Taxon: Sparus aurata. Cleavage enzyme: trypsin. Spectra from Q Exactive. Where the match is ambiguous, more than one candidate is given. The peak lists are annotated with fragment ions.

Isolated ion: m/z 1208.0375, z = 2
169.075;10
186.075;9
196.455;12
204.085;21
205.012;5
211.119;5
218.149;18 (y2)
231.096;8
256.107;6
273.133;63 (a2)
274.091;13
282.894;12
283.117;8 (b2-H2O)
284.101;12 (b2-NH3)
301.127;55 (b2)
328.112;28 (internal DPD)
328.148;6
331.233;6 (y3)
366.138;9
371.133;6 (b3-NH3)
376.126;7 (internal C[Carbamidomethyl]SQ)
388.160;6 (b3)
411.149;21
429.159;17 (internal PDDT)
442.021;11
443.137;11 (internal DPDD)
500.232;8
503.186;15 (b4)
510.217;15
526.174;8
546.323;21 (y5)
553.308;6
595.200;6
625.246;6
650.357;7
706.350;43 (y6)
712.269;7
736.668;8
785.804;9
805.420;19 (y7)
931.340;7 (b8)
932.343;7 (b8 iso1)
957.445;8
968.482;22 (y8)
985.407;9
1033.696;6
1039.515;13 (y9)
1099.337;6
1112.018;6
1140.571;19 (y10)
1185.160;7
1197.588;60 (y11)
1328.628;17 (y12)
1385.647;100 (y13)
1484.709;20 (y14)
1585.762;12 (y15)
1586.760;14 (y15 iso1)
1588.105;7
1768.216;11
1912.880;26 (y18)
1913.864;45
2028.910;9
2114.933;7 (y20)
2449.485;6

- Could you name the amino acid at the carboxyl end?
  Lysine, i.e. K.

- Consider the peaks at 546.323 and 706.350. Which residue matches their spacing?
  Gap 160.027: cysteine (C) with carbamidomethylation, residue mass 160.031.

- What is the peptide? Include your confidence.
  {"NWSDPDDTVGMGTAYVC[Carbamidomethyl]SQIAK": "almost certain, 99%"}

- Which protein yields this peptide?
  Gelsolin (GSN, A0A671U3D8), residues 400 to 421.

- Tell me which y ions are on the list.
  y2, y3, y5, y6, y7, y8, y9, y10, y11, y12, y13, y14, y15, y18 and y20.

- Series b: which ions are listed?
  b2, b3, b4 and b8.

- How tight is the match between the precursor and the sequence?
  Calculation gives m/z 1208.0332, hence an error of +3.6 ppm.